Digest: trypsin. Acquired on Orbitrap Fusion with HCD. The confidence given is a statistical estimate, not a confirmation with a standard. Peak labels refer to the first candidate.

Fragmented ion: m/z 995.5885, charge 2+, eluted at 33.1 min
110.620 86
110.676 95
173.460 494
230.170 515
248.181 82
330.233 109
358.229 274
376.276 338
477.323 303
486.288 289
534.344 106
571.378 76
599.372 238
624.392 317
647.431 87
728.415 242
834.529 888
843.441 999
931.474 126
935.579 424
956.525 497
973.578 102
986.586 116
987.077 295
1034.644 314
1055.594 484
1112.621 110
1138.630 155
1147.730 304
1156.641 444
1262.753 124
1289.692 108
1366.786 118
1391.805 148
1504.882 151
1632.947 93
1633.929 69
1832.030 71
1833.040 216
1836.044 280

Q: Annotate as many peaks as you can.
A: 230.17 = tag ion; 330.23 = a1; 358.23 = b1; 376.28 = y1; 477.32 = y2; 486.29 = b2; 571.38 = a3; 599.37 = b3; 624.39 = y3; 728.42 = b4; 834.53 = y5; 843.44 = b5; 935.58 = y6; 956.53 = b6; 986.59 = precursor-H2O²⁺; 987.08 = precursor-NH3²⁺; 1034.64 = y7; 1055.59 = b7; 1138.63 = b8-H2O; 1147.73 = y8; 1156.64 = b8; 1262.75 = y9; 1366.79 = b10; 1391.81 = y10; 1504.88 = y11; 1632.95 = y12

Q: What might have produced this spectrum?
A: (tmt)-QQLEDIVTPIFTK(tmt)
Estimated confidence: 0.99

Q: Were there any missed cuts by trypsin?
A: Missed cleavages: none.

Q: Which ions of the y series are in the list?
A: y1, y2, y3, y5, y6, y7, y8, y9, y10, y11 and y12.

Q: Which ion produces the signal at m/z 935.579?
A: The peak at m/z 935.579 is y6: the last 6 residues (TPIFTK), charge 1+.

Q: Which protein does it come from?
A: Ankyrin repeat domain-containing protein 45 (ANKRD45, Q5TZF3), residues 227 to 239.